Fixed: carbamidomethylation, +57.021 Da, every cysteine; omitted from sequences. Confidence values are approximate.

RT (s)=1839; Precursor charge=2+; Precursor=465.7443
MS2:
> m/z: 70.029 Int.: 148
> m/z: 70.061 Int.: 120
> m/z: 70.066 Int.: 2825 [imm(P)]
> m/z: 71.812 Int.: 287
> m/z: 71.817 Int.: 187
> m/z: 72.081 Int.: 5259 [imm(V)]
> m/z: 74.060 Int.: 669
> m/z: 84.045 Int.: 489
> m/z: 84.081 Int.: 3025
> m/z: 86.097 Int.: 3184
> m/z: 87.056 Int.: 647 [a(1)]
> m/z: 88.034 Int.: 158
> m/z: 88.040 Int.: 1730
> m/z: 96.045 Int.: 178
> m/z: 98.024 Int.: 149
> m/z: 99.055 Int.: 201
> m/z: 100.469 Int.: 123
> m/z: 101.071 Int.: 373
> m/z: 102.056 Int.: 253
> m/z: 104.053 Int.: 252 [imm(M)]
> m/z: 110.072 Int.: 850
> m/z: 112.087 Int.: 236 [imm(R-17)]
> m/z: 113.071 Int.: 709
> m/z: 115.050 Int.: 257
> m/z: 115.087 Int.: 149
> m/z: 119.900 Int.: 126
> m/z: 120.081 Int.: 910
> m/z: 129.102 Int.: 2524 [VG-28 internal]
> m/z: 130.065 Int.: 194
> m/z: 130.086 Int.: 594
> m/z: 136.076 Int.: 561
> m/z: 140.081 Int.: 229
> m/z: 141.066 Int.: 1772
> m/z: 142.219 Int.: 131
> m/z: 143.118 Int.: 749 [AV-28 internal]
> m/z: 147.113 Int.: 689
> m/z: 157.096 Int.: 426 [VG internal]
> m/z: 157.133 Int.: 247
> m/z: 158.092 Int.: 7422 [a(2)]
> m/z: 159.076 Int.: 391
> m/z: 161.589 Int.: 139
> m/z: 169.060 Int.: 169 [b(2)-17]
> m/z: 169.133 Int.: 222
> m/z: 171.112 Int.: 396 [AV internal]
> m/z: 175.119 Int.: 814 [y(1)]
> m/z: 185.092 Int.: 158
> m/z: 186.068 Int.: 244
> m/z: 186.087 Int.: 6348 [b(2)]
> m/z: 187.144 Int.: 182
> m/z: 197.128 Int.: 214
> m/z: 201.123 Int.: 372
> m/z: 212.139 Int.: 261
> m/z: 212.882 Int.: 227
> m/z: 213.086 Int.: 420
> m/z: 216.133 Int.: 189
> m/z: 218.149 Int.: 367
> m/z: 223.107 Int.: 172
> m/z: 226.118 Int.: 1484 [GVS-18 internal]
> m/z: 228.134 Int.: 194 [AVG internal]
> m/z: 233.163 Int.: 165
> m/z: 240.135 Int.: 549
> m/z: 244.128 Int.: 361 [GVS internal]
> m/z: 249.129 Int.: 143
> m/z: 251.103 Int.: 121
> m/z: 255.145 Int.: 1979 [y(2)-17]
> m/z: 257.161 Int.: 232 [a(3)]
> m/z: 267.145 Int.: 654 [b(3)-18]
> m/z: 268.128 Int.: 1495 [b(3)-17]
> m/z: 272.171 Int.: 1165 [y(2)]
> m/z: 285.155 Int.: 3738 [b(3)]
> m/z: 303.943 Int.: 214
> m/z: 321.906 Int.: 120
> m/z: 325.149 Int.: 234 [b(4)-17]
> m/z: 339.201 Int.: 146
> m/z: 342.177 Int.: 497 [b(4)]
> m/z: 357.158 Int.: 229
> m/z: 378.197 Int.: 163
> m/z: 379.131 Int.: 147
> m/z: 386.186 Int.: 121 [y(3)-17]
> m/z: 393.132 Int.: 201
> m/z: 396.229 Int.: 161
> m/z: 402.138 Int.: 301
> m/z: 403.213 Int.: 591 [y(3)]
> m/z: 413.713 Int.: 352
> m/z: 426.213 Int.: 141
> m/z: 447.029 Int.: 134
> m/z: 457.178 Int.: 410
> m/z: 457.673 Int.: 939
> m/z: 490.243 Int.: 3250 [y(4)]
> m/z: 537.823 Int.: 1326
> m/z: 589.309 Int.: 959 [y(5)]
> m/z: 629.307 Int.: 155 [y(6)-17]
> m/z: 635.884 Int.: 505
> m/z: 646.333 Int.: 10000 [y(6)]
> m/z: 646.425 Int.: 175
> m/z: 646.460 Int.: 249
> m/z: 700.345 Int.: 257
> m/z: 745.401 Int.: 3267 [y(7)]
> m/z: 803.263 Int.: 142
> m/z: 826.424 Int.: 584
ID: NAVGVSMPR, probability 0.99
Monoisotopic mass: 929.4753 Da | Precursor mass error: -1.3 ppm | Share of listed intensity explained: 66% | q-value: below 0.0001 | Precursor neutral mass: 929.474 Da

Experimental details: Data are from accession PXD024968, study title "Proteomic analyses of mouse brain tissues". The sample is from Mus musculus. The digesting enzyme was trypsin. Data were collected with HCD fragmentation on Q Exactive HF.